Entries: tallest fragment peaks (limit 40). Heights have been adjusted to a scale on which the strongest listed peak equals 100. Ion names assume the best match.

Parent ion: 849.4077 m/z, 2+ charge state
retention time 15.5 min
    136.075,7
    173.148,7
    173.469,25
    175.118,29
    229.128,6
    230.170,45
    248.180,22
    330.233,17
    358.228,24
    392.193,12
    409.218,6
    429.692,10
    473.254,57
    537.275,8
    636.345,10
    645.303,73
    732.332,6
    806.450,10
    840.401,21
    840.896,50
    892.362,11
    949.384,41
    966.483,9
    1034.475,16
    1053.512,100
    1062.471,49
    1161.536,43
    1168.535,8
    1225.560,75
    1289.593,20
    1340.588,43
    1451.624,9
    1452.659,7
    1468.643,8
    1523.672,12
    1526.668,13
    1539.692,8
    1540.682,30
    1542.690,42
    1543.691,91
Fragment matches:
mz,ion
175.118,y(1) +R
409.218,y(3) +YA
537.275,y(4) +Q
636.345,y(5) +V
806.450,y(7) +GI
966.483,y(8) +C[+57.0215]
1053.512,y(9) +S
1168.535,y(10) +D
1225.560,y(11) +G
1340.588,y(12) +D
358.228,b(1) +[+229.1629]-Q
473.254,b(2) +D
645.303,b(4) +GD
732.332,b(5) +S
892.362,b(6) +C[+57.0215]
949.384,b(7) +G
1062.471,b(8) +I
1161.536,b(9) +V
1289.593,b(10) +Q
1452.659,b(11) +Y
229.128,y(2)-NH3
392.193,y(3)-NH3
330.233,a(1)
1034.475,a(8)
840.401,parent-H2O++
840.896,parent-NH3++
136.075,imm. Y
230.170,whole tag
Likeliest peptide: [+229.1629]-QDGDSC[+57.0215]GIVQYAR, very high, 99%
PTMs: a TMT 6/10/11-plex tag on the N-terminus and carbamidomethylation on C6
Precursor error: -2.0 ppm
Share of listed intensity explained: 74%
Bonds covered: 12 of 12
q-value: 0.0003
Neutral mass: 1696.801 Da

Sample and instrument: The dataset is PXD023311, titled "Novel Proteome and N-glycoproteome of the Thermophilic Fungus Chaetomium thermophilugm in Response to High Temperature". Sample source (organism): Thermochaetoides thermophila. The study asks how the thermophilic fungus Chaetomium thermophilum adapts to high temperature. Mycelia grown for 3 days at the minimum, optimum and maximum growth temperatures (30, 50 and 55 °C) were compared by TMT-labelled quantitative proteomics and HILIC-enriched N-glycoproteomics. Conditions of this sample: strain: CGMCC 3.17990; material: mycelium; medium: CCM medium; time: 3 days growth; temperature: 30, 50 and 55 °C mixed in one TMT set; fraction: 8. enzyme=trypsin. The peptide ions were fragmented by HCD; the mass spectrometer was Q Exactive Plus.